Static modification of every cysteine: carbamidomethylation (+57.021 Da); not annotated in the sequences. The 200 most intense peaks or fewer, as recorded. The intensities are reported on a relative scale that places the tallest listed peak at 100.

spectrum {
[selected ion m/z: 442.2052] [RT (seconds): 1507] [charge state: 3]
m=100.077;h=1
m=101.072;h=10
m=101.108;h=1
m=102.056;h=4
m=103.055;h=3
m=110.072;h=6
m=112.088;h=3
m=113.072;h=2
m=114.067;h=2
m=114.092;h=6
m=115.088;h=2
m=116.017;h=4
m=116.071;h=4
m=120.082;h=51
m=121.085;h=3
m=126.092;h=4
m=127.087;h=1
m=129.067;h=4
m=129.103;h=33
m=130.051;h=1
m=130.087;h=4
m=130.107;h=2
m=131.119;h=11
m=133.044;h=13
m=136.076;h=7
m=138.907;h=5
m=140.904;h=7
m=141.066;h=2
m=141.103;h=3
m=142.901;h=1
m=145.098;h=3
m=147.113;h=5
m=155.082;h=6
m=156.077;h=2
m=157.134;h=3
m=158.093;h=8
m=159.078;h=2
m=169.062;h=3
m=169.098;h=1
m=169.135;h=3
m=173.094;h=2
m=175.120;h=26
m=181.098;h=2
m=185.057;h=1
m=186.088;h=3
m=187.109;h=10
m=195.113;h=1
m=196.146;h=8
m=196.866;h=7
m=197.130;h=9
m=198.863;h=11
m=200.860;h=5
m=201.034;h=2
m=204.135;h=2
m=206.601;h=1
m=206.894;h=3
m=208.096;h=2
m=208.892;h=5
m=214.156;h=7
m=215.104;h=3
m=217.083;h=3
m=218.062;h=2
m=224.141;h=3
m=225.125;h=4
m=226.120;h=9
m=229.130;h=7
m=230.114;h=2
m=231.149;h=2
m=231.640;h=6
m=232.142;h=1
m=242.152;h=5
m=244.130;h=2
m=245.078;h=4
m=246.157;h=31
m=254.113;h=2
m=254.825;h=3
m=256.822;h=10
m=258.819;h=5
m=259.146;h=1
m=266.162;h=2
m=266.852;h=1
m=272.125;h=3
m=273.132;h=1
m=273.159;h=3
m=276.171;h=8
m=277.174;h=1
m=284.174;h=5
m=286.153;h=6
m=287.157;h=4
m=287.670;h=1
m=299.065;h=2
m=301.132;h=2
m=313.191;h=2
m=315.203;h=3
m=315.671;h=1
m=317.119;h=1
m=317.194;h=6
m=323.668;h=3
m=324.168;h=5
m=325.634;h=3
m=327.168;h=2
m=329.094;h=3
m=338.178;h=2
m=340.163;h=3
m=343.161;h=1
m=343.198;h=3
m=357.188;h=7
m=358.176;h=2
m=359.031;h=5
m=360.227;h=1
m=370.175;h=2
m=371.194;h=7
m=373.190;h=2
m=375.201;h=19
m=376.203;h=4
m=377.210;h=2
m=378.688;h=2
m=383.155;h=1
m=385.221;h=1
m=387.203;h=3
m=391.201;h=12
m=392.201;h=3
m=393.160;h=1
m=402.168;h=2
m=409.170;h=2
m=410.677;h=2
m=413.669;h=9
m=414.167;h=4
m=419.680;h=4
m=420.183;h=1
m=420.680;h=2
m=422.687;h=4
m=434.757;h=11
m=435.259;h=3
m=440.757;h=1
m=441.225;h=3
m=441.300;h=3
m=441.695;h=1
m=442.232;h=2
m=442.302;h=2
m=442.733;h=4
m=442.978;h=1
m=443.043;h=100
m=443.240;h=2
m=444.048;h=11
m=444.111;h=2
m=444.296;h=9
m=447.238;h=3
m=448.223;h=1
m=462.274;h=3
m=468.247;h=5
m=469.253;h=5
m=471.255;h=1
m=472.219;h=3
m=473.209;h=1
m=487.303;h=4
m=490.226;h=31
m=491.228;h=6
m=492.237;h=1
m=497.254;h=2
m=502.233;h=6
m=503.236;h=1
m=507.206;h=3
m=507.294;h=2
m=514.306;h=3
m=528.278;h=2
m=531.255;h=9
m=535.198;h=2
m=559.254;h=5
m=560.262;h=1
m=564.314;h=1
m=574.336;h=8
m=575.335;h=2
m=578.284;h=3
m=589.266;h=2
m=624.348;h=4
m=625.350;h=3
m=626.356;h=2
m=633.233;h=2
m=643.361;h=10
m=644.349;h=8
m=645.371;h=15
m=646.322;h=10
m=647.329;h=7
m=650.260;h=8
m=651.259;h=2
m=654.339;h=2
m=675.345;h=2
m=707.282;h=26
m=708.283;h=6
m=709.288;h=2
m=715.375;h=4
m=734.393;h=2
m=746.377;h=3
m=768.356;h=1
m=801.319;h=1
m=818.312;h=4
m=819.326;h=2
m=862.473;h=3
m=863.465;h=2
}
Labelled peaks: y1 (175.120) | y2 (246.157) | y3 (375.201) | y4 (490.226) | y5 (650.260) | y5^2 (325.634) | y6 (707.282) | y10^2 (589.266) | b2 (276.171) | b3 (391.201) | b6 (675.345) | b6^2 (338.178) | y1-17 (158.093) | y2-17 (229.130) | y3-18 (357.188) | y3-17 (358.176) | y4-18 (472.219) | y5-17 (633.233) | y5-17^2 (317.119) | y7-17 (818.312) | y7-18^2 (409.170) | b2-17 (259.146) | b3-18 (373.190) | int(DVQ) (343.161) | int(KDV) (343.198) | imm. Q (101.072) | imm. K (101.108) | imm. E (102.056) | imm. R-17 (112.088) | imm. F (120.082) | imm. C(cam) (133.044) | imm. F M+1 (121.085) | b2 M+1 (277.174) | y3 M+1 (376.203) | y3 M+2 (377.210) | b3 M+1 (392.201) | y4 M+1 (491.228) | y5 M+1 (651.259) | y6 M+1 (708.283) | y6 M+2 (709.288)
Peptide: FKDVQGCDEAR [0.98]
PTMs: only the fixed ones
Monoisotopic mass: 1323.5877 Da
Precursor error: +4.5 ppm
Share of listed intensity explained: 31%
Cleavages seen: 9 of 10
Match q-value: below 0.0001
Protein: I-AAA protease (YME1, A0A1D8PME0)
Location: 224-234
Measured neutral mass: 1323.594 Da

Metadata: The specimen is from Candida albicans. Sample conditions: material: isolated mitochondria; extract: FASP trypsin digest. Protease used: trypsin. The fragmentation method was HCD, and the measurements were made on LTQ Orbitrap Elite.